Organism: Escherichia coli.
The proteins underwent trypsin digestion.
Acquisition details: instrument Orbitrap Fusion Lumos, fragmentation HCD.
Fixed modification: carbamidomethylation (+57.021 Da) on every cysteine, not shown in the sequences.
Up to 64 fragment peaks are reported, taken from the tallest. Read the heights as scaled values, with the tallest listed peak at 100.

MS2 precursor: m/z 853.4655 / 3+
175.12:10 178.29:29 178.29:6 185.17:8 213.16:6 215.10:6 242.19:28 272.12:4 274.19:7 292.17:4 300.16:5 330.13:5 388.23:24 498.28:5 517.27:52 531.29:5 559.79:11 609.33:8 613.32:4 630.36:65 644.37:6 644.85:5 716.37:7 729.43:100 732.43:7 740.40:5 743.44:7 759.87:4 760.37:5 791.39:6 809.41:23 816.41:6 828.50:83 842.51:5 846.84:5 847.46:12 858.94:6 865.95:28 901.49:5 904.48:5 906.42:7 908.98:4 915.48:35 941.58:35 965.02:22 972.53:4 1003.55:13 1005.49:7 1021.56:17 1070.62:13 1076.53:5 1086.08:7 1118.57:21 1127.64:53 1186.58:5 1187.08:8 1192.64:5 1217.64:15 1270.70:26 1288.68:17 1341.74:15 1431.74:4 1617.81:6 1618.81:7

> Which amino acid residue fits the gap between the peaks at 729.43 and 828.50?
Delta = 99.07; match: valine (V) (residue mass 99.07).

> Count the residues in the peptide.
Number of residues: 23.

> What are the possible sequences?
LVKDYLDGVDVAE[Methyl]GELVVLENVR
Conf.: 0.90

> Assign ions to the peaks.
175.12  y1
274.19  y2
388.23  y3
517.27  y4
630.36  y5
729.43  y6
828.50  y7
941.58  y8
1070.62  y9
1127.64  y10
1270.70  y11
1341.74  y12
213.16  b2
732.43  b6
847.46  b7
904.48  b8
1003.55  b9
1118.57  b10
559.79  b10(2+)
1217.64  b11
609.33  b11(2+)
1288.68  b12
644.85  b12(2+)
1431.74  b13
716.37  b13(2+)
1617.81  b15
809.41  b15(2+)
865.95  b16(2+)
915.48  b17(2+)
965.02  b18(2+)
1021.56  b19(2+)
1086.08  b20(2+)
1192.64  b22(2+)
185.17  a2
215.10  VD internal
272.12  DGV internal
300.16  GEL internal
330.13  E[Methyl]GE internal
1618.81  b15 M+1

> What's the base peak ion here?
m/z 729.43: y6, the last 6 residues (VLENVR), charge 1+.

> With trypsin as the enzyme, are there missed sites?
1 left uncut: after K3.

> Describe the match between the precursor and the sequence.
The m/z should be 853.4619 in theory, so the error is +4.2 ppm.